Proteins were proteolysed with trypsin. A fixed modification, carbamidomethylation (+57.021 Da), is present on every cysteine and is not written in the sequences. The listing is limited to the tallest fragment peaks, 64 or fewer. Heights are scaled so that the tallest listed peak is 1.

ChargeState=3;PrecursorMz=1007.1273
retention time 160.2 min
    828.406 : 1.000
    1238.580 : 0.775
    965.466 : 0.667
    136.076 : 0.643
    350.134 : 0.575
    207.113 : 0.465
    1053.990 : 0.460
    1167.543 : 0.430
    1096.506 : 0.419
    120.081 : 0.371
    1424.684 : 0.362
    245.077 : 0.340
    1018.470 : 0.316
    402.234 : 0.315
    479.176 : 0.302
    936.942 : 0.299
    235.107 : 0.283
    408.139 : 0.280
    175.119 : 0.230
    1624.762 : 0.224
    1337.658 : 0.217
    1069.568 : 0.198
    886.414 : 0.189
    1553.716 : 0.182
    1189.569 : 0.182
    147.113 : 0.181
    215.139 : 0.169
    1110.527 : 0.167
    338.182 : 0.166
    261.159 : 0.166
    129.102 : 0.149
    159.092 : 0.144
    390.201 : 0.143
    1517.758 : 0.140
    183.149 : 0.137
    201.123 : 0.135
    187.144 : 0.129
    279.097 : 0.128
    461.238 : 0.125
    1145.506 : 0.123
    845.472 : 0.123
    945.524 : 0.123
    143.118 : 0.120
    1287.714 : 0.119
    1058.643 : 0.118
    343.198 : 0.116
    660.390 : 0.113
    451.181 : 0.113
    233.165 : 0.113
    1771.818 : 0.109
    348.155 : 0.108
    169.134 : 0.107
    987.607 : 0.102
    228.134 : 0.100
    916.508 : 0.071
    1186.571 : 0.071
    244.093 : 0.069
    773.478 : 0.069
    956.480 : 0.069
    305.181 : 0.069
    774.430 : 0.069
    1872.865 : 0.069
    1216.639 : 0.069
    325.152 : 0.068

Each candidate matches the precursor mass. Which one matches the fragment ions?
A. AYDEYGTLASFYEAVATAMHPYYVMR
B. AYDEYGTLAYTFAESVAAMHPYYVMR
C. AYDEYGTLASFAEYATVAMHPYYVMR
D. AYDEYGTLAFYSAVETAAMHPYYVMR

B fits best. Matching b and y ions: 12 for A, 21 for B, 12 for C and 13 for D.

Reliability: secure, 99%
Assigned peaks: 175.119 -> y1, 828.406 -> y6, 965.466 -> y7, 1096.506 -> y8, 1167.543 -> y9, 1238.580 -> y10, 1337.658 -> y11, 1424.684 -> y12, 1553.716 -> y13, 1624.762 -> y14, 1771.818 -> y15, 886.414 -> y15(2+), 1872.865 -> y16, 936.942 -> y16(2+), 1018.470 -> y17(2+), 1053.990 -> y18(2+), 1110.527 -> y19(2+), 1189.569 -> y21(2+), 235.107 -> b2, 350.134 -> b3, 479.176 -> b4, 207.113 -> a2, 451.181 -> a4, 187.144 -> int. TL-CO, 215.139 -> int. TL, 245.077 -> int. DE, 279.097 -> int. YD, 343.198 -> int. GTLA, 348.155 -> int. FAE, 408.139 -> int. YDE, 120.081 -> imm(F), 136.076 -> imm(Y)